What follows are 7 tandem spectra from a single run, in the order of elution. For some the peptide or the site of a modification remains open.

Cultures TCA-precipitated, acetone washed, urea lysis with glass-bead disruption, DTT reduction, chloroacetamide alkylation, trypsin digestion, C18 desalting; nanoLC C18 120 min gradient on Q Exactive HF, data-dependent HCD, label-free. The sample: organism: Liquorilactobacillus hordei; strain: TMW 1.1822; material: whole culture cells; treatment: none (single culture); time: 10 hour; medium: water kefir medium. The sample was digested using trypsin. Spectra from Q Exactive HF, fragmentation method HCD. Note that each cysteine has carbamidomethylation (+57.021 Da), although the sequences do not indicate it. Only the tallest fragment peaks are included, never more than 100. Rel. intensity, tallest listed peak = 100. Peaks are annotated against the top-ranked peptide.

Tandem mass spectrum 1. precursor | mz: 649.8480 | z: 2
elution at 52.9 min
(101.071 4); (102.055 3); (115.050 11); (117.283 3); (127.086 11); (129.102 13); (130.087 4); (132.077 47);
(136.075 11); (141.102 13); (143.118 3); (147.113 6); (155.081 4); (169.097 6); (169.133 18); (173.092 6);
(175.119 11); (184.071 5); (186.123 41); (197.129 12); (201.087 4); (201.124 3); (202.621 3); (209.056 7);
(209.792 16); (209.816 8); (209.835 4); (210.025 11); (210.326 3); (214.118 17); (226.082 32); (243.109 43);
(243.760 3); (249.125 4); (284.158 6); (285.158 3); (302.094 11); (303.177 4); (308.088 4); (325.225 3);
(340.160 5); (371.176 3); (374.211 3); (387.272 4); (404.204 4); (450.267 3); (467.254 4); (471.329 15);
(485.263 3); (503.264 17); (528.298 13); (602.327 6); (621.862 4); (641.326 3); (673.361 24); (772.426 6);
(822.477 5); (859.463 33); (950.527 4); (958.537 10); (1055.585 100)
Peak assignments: no assignments
Best candidate: unidentified

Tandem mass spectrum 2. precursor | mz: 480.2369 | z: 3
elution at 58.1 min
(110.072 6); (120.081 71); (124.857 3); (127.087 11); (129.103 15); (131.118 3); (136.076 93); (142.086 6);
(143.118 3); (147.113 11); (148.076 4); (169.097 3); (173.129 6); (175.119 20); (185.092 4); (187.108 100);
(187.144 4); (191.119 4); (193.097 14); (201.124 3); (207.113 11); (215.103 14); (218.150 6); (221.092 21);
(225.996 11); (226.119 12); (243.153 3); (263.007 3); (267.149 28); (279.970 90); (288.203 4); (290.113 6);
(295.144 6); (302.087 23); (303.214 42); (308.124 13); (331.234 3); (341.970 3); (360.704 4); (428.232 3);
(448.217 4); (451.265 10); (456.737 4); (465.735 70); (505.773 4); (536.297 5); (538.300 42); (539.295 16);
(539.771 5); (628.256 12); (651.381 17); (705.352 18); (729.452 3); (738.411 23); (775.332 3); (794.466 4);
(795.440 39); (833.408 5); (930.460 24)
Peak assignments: 175.119: y1 +R, 303.214: y2 +K, 705.352: y6, 833.408: y7 +Q, 930.460: y8 +P, 465.735: y8++, 215.103: b2 +DV, 456.737: y8-H2O++, 187.108: a2, 628.256: internal-PQGTED, 120.081: Imm-F
Best candidate: DVFFPQGTEDKR, 85% or none of these, 15%
Probable second peptide in the scan: YGSLSYIR [z=2] - 221.092: b2, 288.203: y2, 308.124: b3, 451.265: y3, 538.300: y4, 651.381: y5, 738.411: y6, 795.440: y7

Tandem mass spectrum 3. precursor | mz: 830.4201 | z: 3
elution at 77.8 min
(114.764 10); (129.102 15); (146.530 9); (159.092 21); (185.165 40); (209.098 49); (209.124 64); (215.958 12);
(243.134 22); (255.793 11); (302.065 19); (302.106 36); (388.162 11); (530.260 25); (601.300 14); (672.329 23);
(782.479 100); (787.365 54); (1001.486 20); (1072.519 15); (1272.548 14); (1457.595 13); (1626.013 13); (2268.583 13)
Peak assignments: no assignments
Best candidate: unknown

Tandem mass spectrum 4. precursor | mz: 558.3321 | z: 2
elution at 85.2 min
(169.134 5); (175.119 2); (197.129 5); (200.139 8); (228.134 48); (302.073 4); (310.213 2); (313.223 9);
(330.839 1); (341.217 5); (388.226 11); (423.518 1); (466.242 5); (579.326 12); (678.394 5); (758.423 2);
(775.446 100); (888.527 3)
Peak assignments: 775.446: y7, 388.226: y7++, 888.527: y8 +L, 228.134: b2 +NI, 341.217: b3 +L, 758.423: y7-NH3, 200.139: a2, 313.223: a3
Best candidate: NILAKQGIMK, 45% or none of these, 55%

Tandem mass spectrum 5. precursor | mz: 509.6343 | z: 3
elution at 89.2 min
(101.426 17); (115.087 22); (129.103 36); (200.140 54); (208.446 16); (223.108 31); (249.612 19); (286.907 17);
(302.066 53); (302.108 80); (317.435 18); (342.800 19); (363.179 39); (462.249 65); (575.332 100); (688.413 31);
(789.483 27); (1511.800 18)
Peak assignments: 363.179: y3 +GMR, 462.249: y4 +V, 575.332: y5 +L, 688.413: y6 +L
Best candidate: IKAAQMPVLLVGMR, 90%

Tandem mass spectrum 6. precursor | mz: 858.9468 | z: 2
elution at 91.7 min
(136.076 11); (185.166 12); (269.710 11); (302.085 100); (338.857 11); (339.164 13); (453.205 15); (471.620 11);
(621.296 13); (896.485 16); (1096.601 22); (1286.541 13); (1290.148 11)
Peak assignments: 896.485: y8, 1096.601: y10 +SI, 339.164: b3 +(pyro)-QLN, 453.205: b5 +GG, 621.296: b7 +PA
Best candidate: (pyro)-QLNGGPASIDVLHDVAK, 85% or none of these, 15%

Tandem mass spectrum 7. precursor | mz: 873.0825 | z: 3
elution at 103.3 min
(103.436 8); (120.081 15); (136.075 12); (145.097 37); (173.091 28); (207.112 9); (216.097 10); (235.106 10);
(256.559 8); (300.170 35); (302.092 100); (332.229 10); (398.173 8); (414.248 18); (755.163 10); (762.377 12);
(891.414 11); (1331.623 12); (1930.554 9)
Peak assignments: no assignments
Best candidate: not identified